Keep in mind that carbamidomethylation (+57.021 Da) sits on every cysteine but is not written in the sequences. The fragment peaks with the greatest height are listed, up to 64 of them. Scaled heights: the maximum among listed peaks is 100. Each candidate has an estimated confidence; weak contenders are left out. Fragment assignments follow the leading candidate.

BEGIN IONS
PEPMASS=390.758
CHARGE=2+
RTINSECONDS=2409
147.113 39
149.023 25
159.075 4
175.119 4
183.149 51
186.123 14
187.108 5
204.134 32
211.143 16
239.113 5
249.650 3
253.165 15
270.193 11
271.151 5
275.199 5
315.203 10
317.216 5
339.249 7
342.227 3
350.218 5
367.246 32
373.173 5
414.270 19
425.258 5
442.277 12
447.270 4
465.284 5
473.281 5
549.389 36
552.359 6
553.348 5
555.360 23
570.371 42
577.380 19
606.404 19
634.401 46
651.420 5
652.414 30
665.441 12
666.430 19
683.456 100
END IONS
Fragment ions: 683.456 is y6, 183.149 is a2, 634.401 is b6, 570.371 is y5, 147.113 is y1, 549.389 is a5, 204.134 is y2, 367.246 is b3, 577.380 is b5, 606.404 is a6, 666.430 is y6-NH3, 414.270 is y4, 211.143 is b2, 186.123 is y2-H2O, 270.193 is int(LR), 339.249 is a3, 553.348 is y5-NH3, 317.216 is y3, 350.218 is b3-NH3, 187.108 is y2-NH3, 447.270 is b4-NH3, 342.227 is y6 2+
Sequence: PLRPLGK
Chance of being right: 0.90
Not ruled out: none in contention
Modified residues: none
Chemical formula: C36H65N11O8
Theoretical neutral mass: 779.5018 Da
Share of listed intensity explained: 74%
Bond coverage: 6 of 6
Neutral mass: 779.501 Da
Order not fixed by the main ion series: none

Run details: The sample originates from Homo sapiens. Sample details: material: primary meningeal cells; extract: tryptic digest, total proteome. Protease: trypsin. The experiment used Q Exactive HF as its mass spectrometer.